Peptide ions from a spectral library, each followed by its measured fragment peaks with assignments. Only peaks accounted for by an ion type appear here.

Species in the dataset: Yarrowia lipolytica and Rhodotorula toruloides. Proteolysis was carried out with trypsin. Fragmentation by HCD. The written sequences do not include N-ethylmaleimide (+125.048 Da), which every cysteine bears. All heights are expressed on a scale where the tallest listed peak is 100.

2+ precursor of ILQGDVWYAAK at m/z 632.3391
<pre>
129.101[62] [y1-18]
136.075[24] [imm(Y)]
147.112[17] [y1]
199.179[83] [a2]
227.174[33] [b2]
242.149[17] [int LQ]
452.252[23] [y4]
510.250[39] [b5-17]
638.329[30] [y5]
737.398[20] [y6]
852.426[15] [y7]
909.444[100] [y8]
1019.491[14] [y9-18]
1020.475[46] [y9-17]
1037.503[91] [y9]
1150.586[21] [y10]
</pre>
Match probability: 99%